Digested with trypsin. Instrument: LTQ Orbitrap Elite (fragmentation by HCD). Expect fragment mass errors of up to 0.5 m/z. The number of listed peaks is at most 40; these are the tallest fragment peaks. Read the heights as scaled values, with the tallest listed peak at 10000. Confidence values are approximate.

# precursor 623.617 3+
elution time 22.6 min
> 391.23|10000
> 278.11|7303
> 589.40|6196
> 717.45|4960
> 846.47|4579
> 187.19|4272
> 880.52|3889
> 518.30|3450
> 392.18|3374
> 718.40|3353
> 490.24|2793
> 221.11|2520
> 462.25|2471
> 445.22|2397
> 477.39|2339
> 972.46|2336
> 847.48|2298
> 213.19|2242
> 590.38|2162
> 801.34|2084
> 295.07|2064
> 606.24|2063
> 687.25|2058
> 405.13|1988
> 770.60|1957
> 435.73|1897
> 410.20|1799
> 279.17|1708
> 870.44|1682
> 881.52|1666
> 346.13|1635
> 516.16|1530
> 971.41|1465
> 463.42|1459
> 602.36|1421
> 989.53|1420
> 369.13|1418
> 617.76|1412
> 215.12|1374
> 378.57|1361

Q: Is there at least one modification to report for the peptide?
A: No modification to report.

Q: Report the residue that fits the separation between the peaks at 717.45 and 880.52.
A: Observed difference: 163.07. Matching residue: tyrosine (Y). Residue mass: 163.06.

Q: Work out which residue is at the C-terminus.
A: Arginine (R).

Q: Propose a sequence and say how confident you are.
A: RDEDNGNSTYQALTER [99%]

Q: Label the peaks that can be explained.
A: 405.13 = y3; 435.73 = b8-H2O^2; 516.16 = b4; 518.30 = y4; 589.40 = y5; 590.38 = y5 isotope; 617.76 = prec-H2O^3; 687.25 = b6; 717.45 = y6; 801.34 = b7; 880.52 = y7; 881.52 = y7 isotope; 971.41 = b9-H2O; 989.53 = b9

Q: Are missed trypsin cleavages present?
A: The number of missed sites is 1: after R1.

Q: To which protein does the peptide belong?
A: Oligopeptidase F (Ccel_3460, B8I285, Ruminiclostridium cellulolyticum), residues 84 to 99.

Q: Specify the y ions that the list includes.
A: y3, y4, y5, y6 and y7.